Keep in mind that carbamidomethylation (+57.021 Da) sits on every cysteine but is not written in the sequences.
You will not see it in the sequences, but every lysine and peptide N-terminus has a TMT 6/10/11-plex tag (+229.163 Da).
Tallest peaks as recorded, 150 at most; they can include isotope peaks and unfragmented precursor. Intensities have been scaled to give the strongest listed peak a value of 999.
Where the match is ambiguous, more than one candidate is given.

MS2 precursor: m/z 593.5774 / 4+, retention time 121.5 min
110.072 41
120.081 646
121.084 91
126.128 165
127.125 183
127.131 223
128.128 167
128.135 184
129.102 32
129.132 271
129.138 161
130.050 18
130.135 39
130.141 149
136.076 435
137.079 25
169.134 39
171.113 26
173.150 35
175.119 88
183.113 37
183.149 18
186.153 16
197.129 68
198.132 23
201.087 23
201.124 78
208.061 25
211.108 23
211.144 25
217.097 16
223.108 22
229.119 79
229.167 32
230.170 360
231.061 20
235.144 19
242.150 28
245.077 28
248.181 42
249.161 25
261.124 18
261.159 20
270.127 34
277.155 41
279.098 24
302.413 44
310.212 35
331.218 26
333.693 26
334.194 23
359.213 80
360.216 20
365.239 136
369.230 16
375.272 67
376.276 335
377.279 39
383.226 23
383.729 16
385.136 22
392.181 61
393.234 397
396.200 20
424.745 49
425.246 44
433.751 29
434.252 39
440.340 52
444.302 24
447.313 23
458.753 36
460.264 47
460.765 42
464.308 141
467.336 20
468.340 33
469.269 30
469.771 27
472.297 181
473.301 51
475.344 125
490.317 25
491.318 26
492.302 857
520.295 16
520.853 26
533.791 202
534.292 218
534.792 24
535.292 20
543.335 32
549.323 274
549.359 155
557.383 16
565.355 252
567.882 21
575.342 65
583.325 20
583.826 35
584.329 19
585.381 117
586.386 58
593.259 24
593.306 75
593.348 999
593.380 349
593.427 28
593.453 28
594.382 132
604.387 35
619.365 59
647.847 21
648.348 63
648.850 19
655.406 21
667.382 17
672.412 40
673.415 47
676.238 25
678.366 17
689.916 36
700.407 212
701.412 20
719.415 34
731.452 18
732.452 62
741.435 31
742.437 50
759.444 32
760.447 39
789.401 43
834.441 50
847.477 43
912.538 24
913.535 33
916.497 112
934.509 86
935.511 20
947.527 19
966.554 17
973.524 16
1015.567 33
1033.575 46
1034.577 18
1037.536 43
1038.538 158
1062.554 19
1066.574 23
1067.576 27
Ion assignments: 376.276 y1+ | 475.344 y2+ | 604.387 y3+ | 719.415 y4+ | 834.441 y5+ | 947.527 y6+ | 1062.554 y7+ | 359.213 b1+ | 472.297 b2+ | 585.381 b3+ | 700.407 b4+ | 847.477 b5+ | 934.509 b6+ | 1033.575 b7+ | 916.497 b6-H2O+ | 1015.567 b7-H2O+ | 331.218 a1+ | 444.302 a2+ | 557.383 a3+ | 672.412 a4+ | 392.181 internal YLD | 120.081 imm. F | 136.076 imm. Y | 230.170 tag ion | 126.128 tag reporter | 127.125 tag reporter | 127.131 tag reporter | 128.128 tag reporter | 128.135 tag reporter | 129.132 tag reporter | 129.138 tag reporter | 130.135 tag reporter | 130.141 tag reporter | 121.084 imm. F M+1 | 137.079 imm. Y M+1 | 360.216 b1+ M+1 | 377.279 y1+ M+1 | 473.301 b2+ M+1 | 586.386 b3+ M+1 | 701.412 b4+ M+1 | 935.511 b6+ M+1 | 1034.577 b7+ M+1
Candidate: ELLDFSVYLDIDDEVK (confidence 99%)
Monoisotopic mass: 2370.2612 Da
Mass error: +8.1 ppm
Share of listed intensity explained: 41%
Neutral mass: 2370.280 Da
Order not fixed by the main ion series: Y8-L9

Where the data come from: The sample was prepared from Synechococcus elongatus PCC 7942 = FACHB-805. Conditions of this sample: strain: PCC 7942; method: TMT labelling, nanoLC-MS/MS Q Exactive HF-X, HCD DDA; mixed conditions: uninduced, 2 h induced, 4 h induced degron system (3 replicates each). Protease for the digest: trypsin.